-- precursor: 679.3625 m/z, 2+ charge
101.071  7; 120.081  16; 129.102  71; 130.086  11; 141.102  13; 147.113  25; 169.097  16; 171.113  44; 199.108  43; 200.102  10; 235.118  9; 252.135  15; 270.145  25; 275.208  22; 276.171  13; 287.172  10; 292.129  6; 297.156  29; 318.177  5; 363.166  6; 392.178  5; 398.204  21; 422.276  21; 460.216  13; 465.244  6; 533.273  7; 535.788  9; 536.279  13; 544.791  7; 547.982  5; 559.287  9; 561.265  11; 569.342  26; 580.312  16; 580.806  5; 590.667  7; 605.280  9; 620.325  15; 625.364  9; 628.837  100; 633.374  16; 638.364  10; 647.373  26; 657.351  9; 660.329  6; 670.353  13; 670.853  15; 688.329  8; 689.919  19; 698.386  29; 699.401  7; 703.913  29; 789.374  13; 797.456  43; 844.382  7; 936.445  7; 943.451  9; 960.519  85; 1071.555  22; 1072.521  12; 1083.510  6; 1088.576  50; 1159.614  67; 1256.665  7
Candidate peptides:
  TPAQYVEFFKK (very strong)
Bonds covered: 10 of 10; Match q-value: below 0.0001; Taxon: Akkermansia muciniphila; Measured neutral mass: 1356.710 Da
Matched peaks: 101.071: Q immonium | 120.081: F immonium | 129.102: y1-H2O | 130.086: y1-NH3 | 141.102: int PA-CO | 147.113: y1 | 169.097: int PA | 171.113: a2 | 199.108: b2 | 200.102: int AQ | 252.135: b3-H2O | 270.145: b3 | 275.208: y2 | 276.171: int FK | 292.129: int QY | 297.156: int PAQ | 363.166: int AQY | 392.178: int YVE | 398.204: b4 | 422.276: y3 | 460.216: int PAQY | 533.273: a5 | 535.788: y8-H2O++ | 536.279: y8-NH3++ | 544.791: y8++ | 559.287: int PAQYV | 561.265: b5 | 569.342: y4 | 580.312: y9++ | 620.325: y10-NH3++ | 628.837: y10++ | 660.329: b6 | 670.353: precursor-H2O++ | 670.853: precursor-NH3++ | 688.329: int PAQYVE | 698.386: y5 | 789.374: b7 | 797.456: y6 | 936.445: b8 | 960.519: y7 | 1071.555: y8-NH3 | 1083.510: b9 | 1088.576: y8 | 1159.614: y9 | 1256.665: y10

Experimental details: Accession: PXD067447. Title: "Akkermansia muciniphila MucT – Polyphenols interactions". Sample source (organism): Akkermansia muciniphila ATCC BAA-835. Sample details: strain: MucT (ATCC BAA-835); material: cells; medium: basal medium; treatment: vehicle control; time: 21 h. The protease here was trypsin. Tandem mass spectra were obtained on Orbitrap Exploris 480 by means of HCD fragmentation.